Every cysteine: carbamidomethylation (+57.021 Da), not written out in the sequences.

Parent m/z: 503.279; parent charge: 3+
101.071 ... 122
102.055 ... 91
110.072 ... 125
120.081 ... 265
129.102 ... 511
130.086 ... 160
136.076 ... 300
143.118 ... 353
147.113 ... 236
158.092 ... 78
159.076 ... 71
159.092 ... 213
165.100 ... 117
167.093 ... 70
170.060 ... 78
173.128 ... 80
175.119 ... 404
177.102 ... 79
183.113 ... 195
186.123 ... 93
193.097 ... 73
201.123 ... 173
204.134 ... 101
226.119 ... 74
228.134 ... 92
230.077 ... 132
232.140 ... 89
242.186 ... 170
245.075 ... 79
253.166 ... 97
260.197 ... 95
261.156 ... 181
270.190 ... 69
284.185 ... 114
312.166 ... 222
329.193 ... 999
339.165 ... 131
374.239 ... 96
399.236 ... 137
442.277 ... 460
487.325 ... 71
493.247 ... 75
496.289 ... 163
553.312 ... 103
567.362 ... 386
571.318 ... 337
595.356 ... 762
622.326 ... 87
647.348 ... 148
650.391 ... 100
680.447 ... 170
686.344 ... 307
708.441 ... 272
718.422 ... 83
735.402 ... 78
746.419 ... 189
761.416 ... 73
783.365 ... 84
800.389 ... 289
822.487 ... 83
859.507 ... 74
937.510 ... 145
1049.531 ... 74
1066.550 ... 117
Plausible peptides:
* LREPVLNDELPGR | near certain
Mods: none; Chemical formula: C65H110N20O21; Calculated mass: 1506.8154 Da; Share of listed intensity explained: 55%; Cleavages seen: 11 of 12; From protein: Dimethylaniline monooxygenase [N-oxide-forming] (FMO1, A0A3Q2H2F7); Organism: Equus caballus; Order not shown by the fragments: L1-R2
Interpreted peaks:
102.06  imm E
158.09  y1-NH3
165.10  y3++
175.12  y1
228.13  int LN
230.08  int ND
232.14  y2
245.08  int DE
253.17  b2-NH3
270.19  b2
312.17  y3-NH3
329.19  y3
399.24  b3
442.28  y4
496.29  b4
553.31  y5-H2O
567.36  a5
571.32  y5
595.36  b5
680.45  a6
686.34  y6
708.44  b6
783.37  y7-NH3
800.39  y7
822.49  b7
937.51  b8
1049.53  b9-NH3
1066.55  b9

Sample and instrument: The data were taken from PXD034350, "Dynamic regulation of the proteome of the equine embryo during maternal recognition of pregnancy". The sample is from Equus caballus. Experimental condition: material: embryo (conceptus). Digested with trypsin. The spectra come from Q Exactive HF, and fragmentation was by HCD.